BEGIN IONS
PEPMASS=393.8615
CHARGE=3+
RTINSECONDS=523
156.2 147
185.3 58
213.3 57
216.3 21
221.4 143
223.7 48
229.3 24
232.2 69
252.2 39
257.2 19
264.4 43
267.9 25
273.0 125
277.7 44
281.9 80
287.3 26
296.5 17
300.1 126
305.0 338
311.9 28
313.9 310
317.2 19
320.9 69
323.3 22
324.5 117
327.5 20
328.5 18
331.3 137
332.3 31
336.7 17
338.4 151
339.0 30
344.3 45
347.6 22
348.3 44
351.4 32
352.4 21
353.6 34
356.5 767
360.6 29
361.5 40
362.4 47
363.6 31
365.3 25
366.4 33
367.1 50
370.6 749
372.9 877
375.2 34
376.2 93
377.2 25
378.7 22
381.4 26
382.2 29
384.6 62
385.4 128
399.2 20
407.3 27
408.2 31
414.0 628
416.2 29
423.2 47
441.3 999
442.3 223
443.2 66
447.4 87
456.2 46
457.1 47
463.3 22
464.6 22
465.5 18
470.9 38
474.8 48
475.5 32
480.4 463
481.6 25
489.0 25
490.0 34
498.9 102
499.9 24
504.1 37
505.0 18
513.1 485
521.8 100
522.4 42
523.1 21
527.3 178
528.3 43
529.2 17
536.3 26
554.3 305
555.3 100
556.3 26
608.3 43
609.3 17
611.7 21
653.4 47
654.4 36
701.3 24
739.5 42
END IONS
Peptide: HNM[Oxidation]KVLPGMH, 0.99
PTMs: oxidation on M3 | Theoretical neutral mass: 1178.5689 Da | Share of listed intensity explained: 39% | Bonds covered: 8 of 9 | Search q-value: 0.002 | From protein: CUGBP Elav-like family member 1 (CELF1, Q92879) | Position in protein: 80-89 | Species: Homo sapiens | Precursor neutral mass: 1178.563 Da | Cleavage: one end was not made by the enzyme
Annotated peaks: 156.2 (y1), 221.4 (y4²⁺), 252.2 (b2), 287.3 (y2), 313.9 (b5²⁺), 344.3 (y3), 370.6 (b6²⁺), 441.3 (y4), 442.3 (y4 iso1), 447.4 (b8²⁺), 513.1 (b9²⁺), 521.8 (y9²⁺), 527.3 (b4), 528.3 (b4 iso1), 554.3 (y5), 555.3 (y5 iso1), 653.4 (y6), 739.5 (b6)

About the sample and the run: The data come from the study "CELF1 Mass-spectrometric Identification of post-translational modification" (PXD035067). The material is from Homo sapiens. Proteins were proteolysed with chymotrypsin. The measurements used Orbitrap Fusion Lumos as the mass spectrometer and CID for fragmentation. Expect fragment mass errors of up to 0.5 m/z.